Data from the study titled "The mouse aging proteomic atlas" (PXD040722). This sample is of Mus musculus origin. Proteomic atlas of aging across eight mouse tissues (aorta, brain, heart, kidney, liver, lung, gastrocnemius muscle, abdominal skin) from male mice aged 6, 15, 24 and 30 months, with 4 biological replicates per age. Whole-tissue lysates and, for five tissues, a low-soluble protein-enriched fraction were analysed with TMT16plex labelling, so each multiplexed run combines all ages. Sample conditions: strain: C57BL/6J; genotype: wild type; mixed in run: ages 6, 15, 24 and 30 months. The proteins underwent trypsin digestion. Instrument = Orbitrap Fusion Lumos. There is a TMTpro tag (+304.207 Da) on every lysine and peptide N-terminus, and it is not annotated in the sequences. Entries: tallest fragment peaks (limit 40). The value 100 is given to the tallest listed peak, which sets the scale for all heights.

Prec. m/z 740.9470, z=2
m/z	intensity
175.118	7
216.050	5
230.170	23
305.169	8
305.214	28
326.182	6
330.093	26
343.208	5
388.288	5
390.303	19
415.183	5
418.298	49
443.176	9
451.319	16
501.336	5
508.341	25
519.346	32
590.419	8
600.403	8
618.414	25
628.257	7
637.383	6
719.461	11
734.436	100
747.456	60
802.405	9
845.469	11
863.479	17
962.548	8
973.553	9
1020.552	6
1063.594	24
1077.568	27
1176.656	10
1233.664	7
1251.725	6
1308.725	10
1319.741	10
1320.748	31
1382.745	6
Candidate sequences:
1) LTVEPEGK | 0.99
PTMs: only the fixed ones | Elemental formula: C54[13C]14H115N11[15N]4O20 | Monoisotopic mass: 1479.8794 Da | Cleavages seen: 7 of 7 | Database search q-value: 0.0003 | From protein: ATP-dependent RNA helicase SUPV3L1, mitochondrial (Supv3l1, Q80YD1) | Organism: Mus musculus | Precursor neutral mass: 1479.879 Da | Residues the ladder does not order: none
What each peak is:
  734.436 y4
  747.456 b4
  418.298 b1
  519.346 b2
  305.214 tag ion
  508.341 y2
  618.414 b3
  1063.594 y7
  390.303 a1
  863.479 y5
  451.319 y1
  719.461 a4
  845.469 y5-H2O
  973.553 b6
  962.548 y6
  600.403 b3-H2O
  590.419 a3
  637.383 y3
  501.336 b2-H2O